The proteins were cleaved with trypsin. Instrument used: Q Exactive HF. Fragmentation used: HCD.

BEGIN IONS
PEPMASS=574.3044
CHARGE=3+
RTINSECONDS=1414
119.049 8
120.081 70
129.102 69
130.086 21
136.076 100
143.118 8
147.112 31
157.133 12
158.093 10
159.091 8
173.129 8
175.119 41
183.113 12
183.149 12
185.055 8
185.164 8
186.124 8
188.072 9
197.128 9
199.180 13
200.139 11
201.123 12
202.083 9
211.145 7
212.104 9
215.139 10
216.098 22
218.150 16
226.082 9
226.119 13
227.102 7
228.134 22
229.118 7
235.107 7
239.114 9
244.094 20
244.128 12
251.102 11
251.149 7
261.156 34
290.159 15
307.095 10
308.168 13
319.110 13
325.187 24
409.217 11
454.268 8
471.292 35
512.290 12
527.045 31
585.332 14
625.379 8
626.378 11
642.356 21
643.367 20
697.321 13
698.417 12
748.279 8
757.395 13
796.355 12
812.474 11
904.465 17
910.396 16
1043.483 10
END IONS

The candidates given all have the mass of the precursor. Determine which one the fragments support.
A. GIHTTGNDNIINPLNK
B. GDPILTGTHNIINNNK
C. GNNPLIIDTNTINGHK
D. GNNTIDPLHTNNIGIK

Answer: A

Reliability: 99%
Fragment ions: 129.102 -> y1-H2O, 471.292 -> y4, 261.156 -> y2, 147.112 -> y1, 325.187 -> internal INP, 130.086 -> y1-NH3, 910.396 -> b9, 290.159 -> b3-H2O, 585.332 -> y5, 308.168 -> b3, 796.355 -> b8, 698.417 -> y6, 244.128 -> y2-NH3, 409.217 -> b4, 143.118 -> a2, 454.268 -> y4-NH3